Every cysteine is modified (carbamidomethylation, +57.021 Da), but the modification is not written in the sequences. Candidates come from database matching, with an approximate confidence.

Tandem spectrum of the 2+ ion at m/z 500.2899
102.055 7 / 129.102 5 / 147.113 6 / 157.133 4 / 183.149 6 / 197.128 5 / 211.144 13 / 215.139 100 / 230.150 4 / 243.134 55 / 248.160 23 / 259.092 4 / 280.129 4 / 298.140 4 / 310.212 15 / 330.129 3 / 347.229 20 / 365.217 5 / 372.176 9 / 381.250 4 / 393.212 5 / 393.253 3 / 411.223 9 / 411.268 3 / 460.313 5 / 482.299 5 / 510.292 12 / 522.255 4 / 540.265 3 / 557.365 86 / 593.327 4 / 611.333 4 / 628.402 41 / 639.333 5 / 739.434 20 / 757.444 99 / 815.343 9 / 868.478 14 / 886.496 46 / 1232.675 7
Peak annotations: 147.113 is y1, 248.160 is y2, 347.229 is y3, 460.313 is y4, 557.365 is y5, 628.402 is y6, 757.444 is y7, 243.134 is b2, 372.176 is b3, 540.265 is b5, 129.102 is y1-H2O, 230.150 is y2-H2O, 739.434 is y7-H2O, 868.478 is y8-H2O, 522.255 is b5-H2O, 215.139 is a2, 183.149 is int(PL-CO), 211.144 is int(PL), 259.092 is int(EE), 280.129 is int(EAP-H2O), 298.140 is int(EAP), 310.212 is int(PLV), 330.129 is int(EEA), 381.250 is int(APLV), 411.223 is int(EAPL), 102.055 is imm(E)
Rank 1: LEEAPLVTK
Confidence in the match: 0.99
Error: +0.4 ppm
Cleavages seen: 7 of 8
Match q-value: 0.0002
Observed mass: 998.565 Da

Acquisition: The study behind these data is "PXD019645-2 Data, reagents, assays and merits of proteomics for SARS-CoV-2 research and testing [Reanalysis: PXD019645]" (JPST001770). Enzyme: trypsin. Run on Orbitrap Fusion Lumos.